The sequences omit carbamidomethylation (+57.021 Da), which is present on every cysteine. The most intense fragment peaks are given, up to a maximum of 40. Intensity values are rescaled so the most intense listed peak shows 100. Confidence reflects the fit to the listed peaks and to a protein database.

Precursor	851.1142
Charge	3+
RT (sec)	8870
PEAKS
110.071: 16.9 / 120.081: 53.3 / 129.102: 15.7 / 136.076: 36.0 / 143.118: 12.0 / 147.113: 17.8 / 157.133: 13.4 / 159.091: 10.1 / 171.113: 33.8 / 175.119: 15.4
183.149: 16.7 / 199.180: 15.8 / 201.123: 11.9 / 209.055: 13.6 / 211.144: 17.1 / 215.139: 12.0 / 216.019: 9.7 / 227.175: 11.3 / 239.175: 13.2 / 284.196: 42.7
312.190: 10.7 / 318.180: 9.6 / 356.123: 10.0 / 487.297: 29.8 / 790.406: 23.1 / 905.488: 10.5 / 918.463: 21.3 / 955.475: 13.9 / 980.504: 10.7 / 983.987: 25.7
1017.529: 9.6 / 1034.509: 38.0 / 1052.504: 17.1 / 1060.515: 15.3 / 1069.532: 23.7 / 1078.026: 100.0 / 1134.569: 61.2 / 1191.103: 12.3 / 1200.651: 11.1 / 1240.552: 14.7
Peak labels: 175.119 (y1 +R) | 487.297 (y4 +AQI) | 790.406 (y7 +TSD) | 918.463 (y8 +Q) | 1017.529 (y9 +V) | 955.475 (y17²⁺) | 983.987 (y18²⁺ +G) | 1034.509 (y19²⁺ +T) | 1078.026 (y20²⁺ +S) | 1134.569 (y21²⁺ +L) | 1191.103 (y22²⁺ +I) | 171.113 (b2 +VA) | 284.196 (b3 +I) | 143.118 (a2) | 199.180 (int IL-CO) | 201.123 (int LS) | 227.175 (int IL)
Best match: VAILSTGSELLELGEVQTSDAQIR, carrying a sodium ion in place of a proton (+21.982 Da) at an undetermined site
Estimated probability: 40%
Measured neutral mass: 2550.321 Da

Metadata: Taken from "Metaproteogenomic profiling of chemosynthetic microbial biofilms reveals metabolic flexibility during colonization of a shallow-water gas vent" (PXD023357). Conditions of this sample: organism: microbial mat metagenome (Epsilon- and Gammaproteobacteria); material: filamentous microbial biofilm; setting: shallow-water marine gas vent, about 3 m depth; extract: total protein, Laemmli buffer and urea, in-gel trypsin digest; method: label-free nanoLC-MS/MS, C18, Q Exactive HF, data-dependent acquisition. Digested with trypsin.